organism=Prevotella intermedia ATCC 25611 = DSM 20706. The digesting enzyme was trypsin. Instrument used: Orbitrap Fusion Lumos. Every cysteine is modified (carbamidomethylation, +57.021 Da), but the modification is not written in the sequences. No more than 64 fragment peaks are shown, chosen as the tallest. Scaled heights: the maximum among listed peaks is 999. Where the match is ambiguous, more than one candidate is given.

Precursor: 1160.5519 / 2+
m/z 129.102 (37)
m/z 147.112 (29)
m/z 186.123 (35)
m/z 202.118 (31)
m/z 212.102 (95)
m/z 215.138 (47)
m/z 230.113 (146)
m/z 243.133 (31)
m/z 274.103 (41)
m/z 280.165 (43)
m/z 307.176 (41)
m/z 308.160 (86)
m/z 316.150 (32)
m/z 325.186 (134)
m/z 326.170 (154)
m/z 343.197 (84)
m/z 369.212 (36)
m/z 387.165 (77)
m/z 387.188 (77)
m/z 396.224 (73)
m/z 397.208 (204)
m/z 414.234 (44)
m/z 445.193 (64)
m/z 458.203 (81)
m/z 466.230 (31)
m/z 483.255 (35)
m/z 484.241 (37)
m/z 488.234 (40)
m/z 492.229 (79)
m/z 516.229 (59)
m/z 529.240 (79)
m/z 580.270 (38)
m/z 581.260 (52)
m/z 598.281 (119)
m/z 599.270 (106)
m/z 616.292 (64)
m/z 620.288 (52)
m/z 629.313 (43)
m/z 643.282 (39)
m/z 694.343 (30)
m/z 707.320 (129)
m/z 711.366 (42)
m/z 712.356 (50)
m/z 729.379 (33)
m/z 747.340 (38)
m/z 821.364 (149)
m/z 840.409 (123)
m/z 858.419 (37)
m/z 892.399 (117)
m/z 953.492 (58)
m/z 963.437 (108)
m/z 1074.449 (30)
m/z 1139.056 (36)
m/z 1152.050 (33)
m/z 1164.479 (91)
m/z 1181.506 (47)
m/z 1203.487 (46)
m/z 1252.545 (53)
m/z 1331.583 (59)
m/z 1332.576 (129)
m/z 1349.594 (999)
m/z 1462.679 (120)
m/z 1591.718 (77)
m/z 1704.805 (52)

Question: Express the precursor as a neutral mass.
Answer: 2319.089 Da, where the mass equals 2 times (m/z − 1.00728).

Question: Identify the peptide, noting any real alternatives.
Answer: QTLASDIEIPAW[+31.9898]AANSQSEEK
Confidence in the match: good

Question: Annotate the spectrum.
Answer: 1349.594: y12; 397.208: b4-NH3; 326.170: b3-NH3; 821.364: y7; 230.113: b2; 325.186: b3-H2O; 707.320: y6; 1332.576: y12-NH3; 840.409: b8-H2O; 1462.679: y13; 598.281: b6-H2O; 892.399: y8; 963.437: y9; 599.270: b6-NH3; 212.102: b2-H2O; 1164.479: y10-NH3; 343.197: b3; 458.203: int. PAW[+31.9898]A; 492.229: y4; 529.240: int. PAW[+31.9898]AA; 1591.718: y14; 387.165: int. PAW[+31.9898]; 387.188: y3-H2O; 396.224: b4-H2O; 445.193: int. SDIE; 616.292: b6; 1331.583: y12-H2O; 953.492: b9-H2O; 1252.545: y11; 620.288: y5; 1704.805: y15; 712.356: b7-NH3; 1181.506: y10; 215.138: int. TL; 414.234: b4; 711.366: b7-H2O; 274.103: int. ASD; 643.282: int. PAW[+31.9898]AAN; 858.419: b8; 484.241: b5-NH3; 129.102: y1-H2O; 483.255: b5-H2O; 729.379: b7; 316.150: int. SDI; 243.133: int. IE; 202.118: a2; 147.112: y1

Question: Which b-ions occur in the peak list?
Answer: b2, b3, b4, b6, b7 and b8.

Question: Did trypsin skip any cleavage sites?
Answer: None present.

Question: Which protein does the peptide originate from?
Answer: BspA family leucine-rich repeat surface protein (PIOMA14_I_0209, A0A0S3UH81), residues 67 to 87; it is shared, with other genes numbering 4.

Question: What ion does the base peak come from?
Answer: The m/z 1349.594 peak is y12, meaning the last 12 residues (PAWAANSQSEEK), charge 1+.